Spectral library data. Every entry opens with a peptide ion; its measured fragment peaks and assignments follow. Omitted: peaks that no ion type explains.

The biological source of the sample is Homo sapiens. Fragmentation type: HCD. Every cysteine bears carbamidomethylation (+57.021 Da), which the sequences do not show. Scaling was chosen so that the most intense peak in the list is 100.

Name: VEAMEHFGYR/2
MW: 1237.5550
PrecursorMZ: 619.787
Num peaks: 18
110.072 6 H immonium
120.081 12 F immonium
175.120 11 y1+
201.124 76 a2+
229.118 85 b2+
300.155 59 b3+
340.168 8 y5++
395.204 42 y3+
404.692 12 y6++
470.209 33 y7++
505.732 95 y8++
542.278 56 y4+
561.248 16 y9-H2O++
570.250 43 y9++
679.329 78 y5+
808.376 71 y6+
939.425 57 y7+
1010.452 100 y8+
Confidence: 99%

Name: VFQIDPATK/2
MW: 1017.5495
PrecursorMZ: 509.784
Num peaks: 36
120.081 55 F immonium
129.103 4 y1-H2O+
130.087 2 y1-NH3+
147.113 4 y1+
169.098 4 internal-PA
208.630 1 y4++
214.156 3 internal-QI-CO
219.150 59 a2+
230.151 4 y2-H2O+
242.150 2 internal-QI
247.145 17 b2+
248.162 13 y2+
252.135 1 internal-PAT-H2O
266.143 1 y5++
270.146 7 internal-PAT
276.135 15 internal-FQ
284.125 2 internal-DPA
319.198 4 y3+
357.177 3 internal-QID
375.204 8 b3+
377.710 15 y7-H2O++
385.173 2 internal-DPAT
386.715 2 y7++
389.220 1 internal-FQI
398.242 8 y4-H2O+
416.252 100 y4+
451.737 4 y8-NH3++
460.248 3 y8++
504.246 1 internal-FQID
513.271 2 y5-H2O+
531.280 20 y5+
644.364 35 y6+
754.412 11 y7-H2O+
755.397 30 y7-NH3+
772.422 36 y7+
919.493 10 y8+
Confidence: 99%

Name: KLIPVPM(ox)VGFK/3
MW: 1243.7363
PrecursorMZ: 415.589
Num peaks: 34
120.082 12 F immonium
129.103 22 y1-H2O+
130.087 8 y1-NH3+
147.114 13 y1+
169.135 15 b3-H2O++
197.130 7 internal-PV
199.182 8 internal-LI-CO
211.144 3 internal-IP
224.177 3 b2-H2O+
226.667 3 b4++
227.175 3 internal-LI
242.189 3 b2+
245.097 23 internal-PM(ox)
294.183 7 y2+
315.686 23 y6-CH4SO++
337.263 20 b3-H2O+
338.248 8 b3-NH3+
344.167 6 internal-VPM(ox)
347.685 46 y6++
351.205 24 y3+
355.273 94 b3+
401.188 7 internal-PM(ox)VG
424.329 5 a4+
434.316 28 b4-H2O+
450.275 30 y4+
452.326 87 b4+
523.399 3 a5+
533.310 17 y5-CH4SO+
533.385 2 b5-H2O+
548.260 8 internal-PM(ox)VGF
551.396 30 b5+
597.311 16 y5+
630.366 100 y6-CH4SO+
694.364 94 y6+
Confidence: 99%